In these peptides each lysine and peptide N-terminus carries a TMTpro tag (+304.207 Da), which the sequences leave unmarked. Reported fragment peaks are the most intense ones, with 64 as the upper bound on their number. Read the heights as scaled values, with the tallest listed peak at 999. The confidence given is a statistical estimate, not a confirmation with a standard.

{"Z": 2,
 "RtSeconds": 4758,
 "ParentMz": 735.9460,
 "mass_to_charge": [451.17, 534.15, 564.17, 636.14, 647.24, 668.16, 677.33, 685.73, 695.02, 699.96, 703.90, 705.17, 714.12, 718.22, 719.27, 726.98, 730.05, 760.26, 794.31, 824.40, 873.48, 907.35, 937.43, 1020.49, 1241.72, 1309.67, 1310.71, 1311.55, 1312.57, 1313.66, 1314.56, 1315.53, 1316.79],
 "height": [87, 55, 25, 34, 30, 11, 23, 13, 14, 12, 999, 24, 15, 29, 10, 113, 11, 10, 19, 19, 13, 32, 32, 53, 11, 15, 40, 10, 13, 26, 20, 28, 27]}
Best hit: NDIM[+15.9949]LIK [99%]
Mods: oxidation on M4
Formula: C53[13C]14H117N11[15N]4O18S
Mass error: +0.1 ppm
Bond coverage: 5 of 6
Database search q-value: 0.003
Specificity: one end was not made by the enzyme
Order not shown by the fragments: N1-D2
Assignments:
y1	451.17
b2	534.15
y2	564.17
b3	647.24
y3	677.33
prec-H2O 2+	726.98
b4	794.31
b5	907.35
y5	937.43
b6	1020.49

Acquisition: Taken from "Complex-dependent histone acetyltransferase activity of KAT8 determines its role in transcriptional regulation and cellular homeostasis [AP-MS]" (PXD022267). The material is from Homo sapiens. Experimental condition: strain: THP-1; material: cells, anti-FLAG immunoprecipitate; treatment: anti-FLAG pull-down; mixed bait: parental, FLAG-KANSL2, FLAG-KANSL3, FLAG-KAT8. The enzyme used for digestion was trypsin. Setup: Orbitrap Fusion Lumos, CID. Expect fragment mass errors of up to 0.5 m/z.